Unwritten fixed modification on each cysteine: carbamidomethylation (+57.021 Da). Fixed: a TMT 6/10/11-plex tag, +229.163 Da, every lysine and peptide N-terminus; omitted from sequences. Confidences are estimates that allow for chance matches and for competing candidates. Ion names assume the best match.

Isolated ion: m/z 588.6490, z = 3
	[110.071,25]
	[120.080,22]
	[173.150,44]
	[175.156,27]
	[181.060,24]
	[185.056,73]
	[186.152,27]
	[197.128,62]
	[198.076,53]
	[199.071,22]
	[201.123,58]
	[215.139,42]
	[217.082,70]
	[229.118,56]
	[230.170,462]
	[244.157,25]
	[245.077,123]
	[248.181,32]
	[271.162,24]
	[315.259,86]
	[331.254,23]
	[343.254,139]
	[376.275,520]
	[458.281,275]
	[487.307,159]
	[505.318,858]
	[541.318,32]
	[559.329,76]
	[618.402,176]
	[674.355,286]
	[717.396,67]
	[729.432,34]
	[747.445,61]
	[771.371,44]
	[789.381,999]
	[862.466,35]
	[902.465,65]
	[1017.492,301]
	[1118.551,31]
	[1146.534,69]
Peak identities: 376.28 (y1), 505.32 (y2), 618.40 (y3), 747.45 (y4), 862.47 (y5), 343.25 (b1), 458.28 (b2), 559.33 (b3), 674.36 (b4), 789.38 (b5), 902.47 (b6), 1017.49 (b7), 1146.53 (b8), 487.31 (y2-H2O), 244.16 (y2-H2O(2+)), 729.43 (y4-H2O), 541.32 (b3-H2O), 771.37 (b5-H2O), 315.26 (a1), 199.07 (int. DT-H2O), 201.12 (int. DL-CO), 217.08 (int. DT), 229.12 (int. DL), 245.08 (int. DE), 230.17 (whole tag)
Suggested sequence: LDTDDLDEIEK
Estimated confidence: almost certain, 99%
PTMs: only the fixed ones; Precursor mass error: +0.5 ppm; Backbone bonds with an ion: 10 of 10; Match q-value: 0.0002; Order not shown by the fragments: none

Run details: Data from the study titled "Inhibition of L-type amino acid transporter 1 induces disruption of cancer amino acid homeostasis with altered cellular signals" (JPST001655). This sample is of Homo sapiens origin. Sample conditions: material: biliary tract cancer cells; strain: KKU-100; time: 15 min; extract: Fe(III)-IMAC phosphopeptide enrichment. The protein sample was treated with trypsin for digestion. Spectrometer: Q Exactive.